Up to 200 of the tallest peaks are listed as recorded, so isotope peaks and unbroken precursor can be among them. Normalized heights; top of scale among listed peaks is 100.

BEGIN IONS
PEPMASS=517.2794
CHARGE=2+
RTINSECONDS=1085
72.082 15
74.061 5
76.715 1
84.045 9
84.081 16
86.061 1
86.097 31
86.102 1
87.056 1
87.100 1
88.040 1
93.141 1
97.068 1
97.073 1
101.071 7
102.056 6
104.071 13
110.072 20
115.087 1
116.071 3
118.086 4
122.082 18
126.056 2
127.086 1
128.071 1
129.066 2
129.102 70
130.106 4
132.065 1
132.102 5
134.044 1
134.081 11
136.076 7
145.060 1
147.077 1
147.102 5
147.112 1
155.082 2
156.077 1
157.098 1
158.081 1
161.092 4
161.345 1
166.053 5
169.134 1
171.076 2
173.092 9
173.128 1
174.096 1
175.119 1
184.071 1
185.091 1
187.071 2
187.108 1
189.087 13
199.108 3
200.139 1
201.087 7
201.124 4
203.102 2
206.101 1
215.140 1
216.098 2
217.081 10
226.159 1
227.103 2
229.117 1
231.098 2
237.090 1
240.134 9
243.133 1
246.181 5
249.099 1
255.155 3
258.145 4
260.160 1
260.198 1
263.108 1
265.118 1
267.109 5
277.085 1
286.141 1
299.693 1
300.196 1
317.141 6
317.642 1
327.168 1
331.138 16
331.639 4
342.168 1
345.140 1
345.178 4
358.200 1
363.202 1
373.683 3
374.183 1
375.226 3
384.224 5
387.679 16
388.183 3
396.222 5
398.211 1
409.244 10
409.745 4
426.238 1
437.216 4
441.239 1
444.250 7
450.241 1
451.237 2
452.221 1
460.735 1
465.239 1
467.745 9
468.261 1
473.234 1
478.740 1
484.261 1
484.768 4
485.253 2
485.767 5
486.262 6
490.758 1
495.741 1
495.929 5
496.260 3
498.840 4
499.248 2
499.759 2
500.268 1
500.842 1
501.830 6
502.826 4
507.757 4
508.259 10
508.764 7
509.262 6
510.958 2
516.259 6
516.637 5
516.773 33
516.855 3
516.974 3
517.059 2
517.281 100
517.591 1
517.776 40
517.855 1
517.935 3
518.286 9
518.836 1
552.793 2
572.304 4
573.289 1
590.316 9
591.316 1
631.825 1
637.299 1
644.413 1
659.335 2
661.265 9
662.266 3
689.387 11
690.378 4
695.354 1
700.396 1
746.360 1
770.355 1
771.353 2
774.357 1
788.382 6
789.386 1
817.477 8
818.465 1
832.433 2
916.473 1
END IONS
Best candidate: SEKVSQEKV
Confidence in the match: very high
Chemical formula: C43H76N12O17
Monoisotopic mass: 1032.5451 Da
Precursor mass error: -0.9 ppm
Bonds covered: 6 of 8
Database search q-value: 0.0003
Taxon: Homo sapiens
Measured neutral mass: 1032.544 Da
Explained peaks: precursor²⁺ (517.281), imm(K-NH3) (84.081), imm(V) (72.082), a_2 (189.087), y_6 (689.387), y_7²⁺ (409.244), b_2 (217.081), y_5 (590.316), imm(E-H2O) (84.045), y_7 (817.477), b_4 (444.250), imm(Q) (101.071), imm(E) (102.056), b_7 (788.382), y_4-NH3 (486.262), y_2 (246.181), y_5-H2O (572.304), y_7²⁺ 13C (409.745), b_3 (345.178), y_1 (118.086), y_3 (375.226), b_6 (659.335), b_7-NH3 (771.353), y_5 13C (591.316), b_3-H2O (327.168), y_3-NH3 (358.200), b_7 13C (789.386), b_4-H2O (426.238), internal SQEK (473.234), y_5-NH3 (573.289), internal SQE (345.140), b_8 (916.473)

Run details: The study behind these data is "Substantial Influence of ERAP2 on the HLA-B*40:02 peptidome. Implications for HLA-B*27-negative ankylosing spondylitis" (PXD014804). Source species: Homo sapiens. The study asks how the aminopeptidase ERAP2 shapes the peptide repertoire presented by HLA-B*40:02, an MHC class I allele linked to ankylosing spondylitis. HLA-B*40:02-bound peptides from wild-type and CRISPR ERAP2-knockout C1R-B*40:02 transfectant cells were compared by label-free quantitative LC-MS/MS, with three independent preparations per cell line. Recorded for this sample: strain: HMy2.C1R transfected with HLA-B*40:02; material: B lymphoblastoid cells; extract: HLA class I-bound peptides (W6/32 immunoaffinity, acid elution). Protease digestion: not performed. Fragment spectra were generated by HCD and measured on Q Exactive.